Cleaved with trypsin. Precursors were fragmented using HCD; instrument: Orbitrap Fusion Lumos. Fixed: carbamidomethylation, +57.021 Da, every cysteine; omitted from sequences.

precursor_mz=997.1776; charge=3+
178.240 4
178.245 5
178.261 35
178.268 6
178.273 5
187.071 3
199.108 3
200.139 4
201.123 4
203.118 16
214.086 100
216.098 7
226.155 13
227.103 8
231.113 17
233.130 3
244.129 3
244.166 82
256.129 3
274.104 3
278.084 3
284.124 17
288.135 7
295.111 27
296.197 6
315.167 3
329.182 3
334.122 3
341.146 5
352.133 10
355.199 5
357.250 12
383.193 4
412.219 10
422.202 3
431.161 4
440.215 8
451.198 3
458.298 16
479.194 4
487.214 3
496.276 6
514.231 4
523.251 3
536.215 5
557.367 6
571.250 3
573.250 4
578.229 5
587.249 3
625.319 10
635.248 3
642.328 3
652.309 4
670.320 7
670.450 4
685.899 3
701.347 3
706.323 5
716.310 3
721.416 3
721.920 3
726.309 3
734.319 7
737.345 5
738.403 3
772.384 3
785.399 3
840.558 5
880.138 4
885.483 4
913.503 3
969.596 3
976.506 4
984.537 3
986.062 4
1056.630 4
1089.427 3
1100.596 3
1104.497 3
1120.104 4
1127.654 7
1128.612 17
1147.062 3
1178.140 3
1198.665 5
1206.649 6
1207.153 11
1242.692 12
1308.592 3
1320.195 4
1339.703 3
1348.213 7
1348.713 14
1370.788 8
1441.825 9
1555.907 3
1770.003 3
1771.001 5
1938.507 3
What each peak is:
y2-H2O 226.16
b2-CH4SO 231.11
y2 244.17
int DAS 274.10
int GPE 284.12
b3-CH4SO 288.14
b2 295.11
int AKD 315.17
int ISQ 329.18
b3-H2O 334.12
int GPEG 341.15
b3 352.13
y3 357.25
int PEGV 383.19
int M[+15.9949]GPE 431.16
int PEGVG 440.22
y4 458.30
b5-CH4SO 514.23
y5 557.37
b6-CH4SO 571.25
b5 578.23
b6 635.25
b7-CH4SO 670.32
y6 670.45
y13(2+) 685.90
a7 706.32
b7-H2O 716.31
y14(2+) 721.42
y14(2+)+i 721.92
b7 734.32
y8 840.56
y26(3+) 880.14
y9 969.60
y10 1056.63
b11-H2O 1089.43
y22-NH3(2+) 1120.10
y22(2+) 1128.61
y23(2+) 1178.14
y24(2+) 1206.65
y24(2+)+i 1207.15
y12 1242.69
y27-NH3(2+) 1339.70
y27(2+) 1348.21
y27(2+)+i 1348.71
y13 1370.79
y14 1441.83
y17 1770.00
y17+i 1771.00
Hits:
#1 FM[+15.9949]GPEGVGNDSISQIAKDASEGLLVTLPK - 99%
Calculated monoisotopic mass: 2988.5114 Da
Precursor error: -0.1 ppm
Backbone bonds with an ion: 17 of 28
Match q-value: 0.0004
Observed mass: 2988.511 Da
Order not shown by the fragments: F1-M2, P4-E5, G8-I12, S13-I15, D18-A19, G22-L23, P28-K29